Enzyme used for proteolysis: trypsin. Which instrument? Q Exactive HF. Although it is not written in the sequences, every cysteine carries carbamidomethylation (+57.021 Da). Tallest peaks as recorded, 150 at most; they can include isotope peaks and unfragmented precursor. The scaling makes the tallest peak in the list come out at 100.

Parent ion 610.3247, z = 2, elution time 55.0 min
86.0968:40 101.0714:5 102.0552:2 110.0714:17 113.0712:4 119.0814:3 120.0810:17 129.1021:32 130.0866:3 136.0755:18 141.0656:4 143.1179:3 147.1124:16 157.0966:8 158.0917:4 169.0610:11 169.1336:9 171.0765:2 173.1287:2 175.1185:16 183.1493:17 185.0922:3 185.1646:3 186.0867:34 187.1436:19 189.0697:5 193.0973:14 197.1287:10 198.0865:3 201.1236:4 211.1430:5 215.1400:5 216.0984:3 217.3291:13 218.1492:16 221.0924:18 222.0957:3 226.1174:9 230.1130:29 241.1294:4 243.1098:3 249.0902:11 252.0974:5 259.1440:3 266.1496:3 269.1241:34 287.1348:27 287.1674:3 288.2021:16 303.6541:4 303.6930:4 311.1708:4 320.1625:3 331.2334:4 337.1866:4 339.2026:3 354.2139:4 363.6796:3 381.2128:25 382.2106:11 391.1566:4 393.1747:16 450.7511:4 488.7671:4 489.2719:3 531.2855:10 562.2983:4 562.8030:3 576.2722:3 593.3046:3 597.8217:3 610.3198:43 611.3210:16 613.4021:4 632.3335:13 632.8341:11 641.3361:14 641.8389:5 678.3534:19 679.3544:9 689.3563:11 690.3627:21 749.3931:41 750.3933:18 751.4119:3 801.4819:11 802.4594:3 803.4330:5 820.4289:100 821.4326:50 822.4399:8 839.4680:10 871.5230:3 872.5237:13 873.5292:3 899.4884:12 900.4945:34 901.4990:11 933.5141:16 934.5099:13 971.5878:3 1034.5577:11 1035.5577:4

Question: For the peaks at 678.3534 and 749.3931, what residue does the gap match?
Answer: They sit 71.0397 apart, and that matches alanine (A) (residue mass 71.0371).

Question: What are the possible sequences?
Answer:
- ANTIAAFNEIR [99%]

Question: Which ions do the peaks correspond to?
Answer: 86.0968 (imm L/I), 102.0552 (imm E), 120.0810 (imm F), 158.0917 (a2), 169.0610 (b2-NH3), 175.1185 (y1), 186.0867 (b2), 187.1436 (internal TI-CO), 197.1287 (internal TI-H2O), 198.0865 (internal NT-H2O), 215.1400 (internal TI), 216.0984 (internal NT), 269.1241 (b3-H2O), 287.1348 (b3), 288.2021 (y2), 382.2106 (b4-H2O), 531.2855 (y4), 610.3198 (prec++), 678.3534 (y5), 679.3544 (y5 isotope), 689.3563 (b7), 749.3931 (y6), 750.3933 (y6 isotope), 820.4289 (y7), 821.4326 (y7 isotope), 822.4399 (y7 2nd isotope), 933.5141 (y8), 934.5099 (y8 isotope), 1034.5577 (y9), 1035.5577 (y9 isotope)